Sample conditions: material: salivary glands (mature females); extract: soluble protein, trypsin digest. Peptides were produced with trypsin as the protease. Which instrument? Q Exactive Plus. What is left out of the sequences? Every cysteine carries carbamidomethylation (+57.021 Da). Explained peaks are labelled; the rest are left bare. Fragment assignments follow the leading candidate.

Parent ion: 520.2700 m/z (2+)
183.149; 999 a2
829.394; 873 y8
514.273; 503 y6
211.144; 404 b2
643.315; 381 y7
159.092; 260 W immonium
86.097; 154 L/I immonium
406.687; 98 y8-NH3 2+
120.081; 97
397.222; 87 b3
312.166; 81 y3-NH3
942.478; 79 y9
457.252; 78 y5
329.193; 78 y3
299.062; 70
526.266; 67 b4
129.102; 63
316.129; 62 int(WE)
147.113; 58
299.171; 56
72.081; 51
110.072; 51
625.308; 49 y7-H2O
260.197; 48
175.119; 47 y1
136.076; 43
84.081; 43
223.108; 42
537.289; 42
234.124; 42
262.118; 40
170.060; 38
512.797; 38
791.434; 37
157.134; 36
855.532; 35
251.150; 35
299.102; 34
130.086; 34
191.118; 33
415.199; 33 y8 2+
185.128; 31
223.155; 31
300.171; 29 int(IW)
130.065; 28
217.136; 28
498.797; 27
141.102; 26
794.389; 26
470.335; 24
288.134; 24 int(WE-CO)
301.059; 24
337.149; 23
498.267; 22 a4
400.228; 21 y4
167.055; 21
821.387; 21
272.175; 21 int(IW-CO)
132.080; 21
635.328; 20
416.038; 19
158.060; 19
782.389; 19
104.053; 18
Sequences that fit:
- PIWEGGAPGR: 0.99
Modifications: none
Precursor mass error: +0.7 ppm
Intensity explained: 75%
Backbone bonds with an ion: 8 of 9
Order not shown by the fragments: P8-G9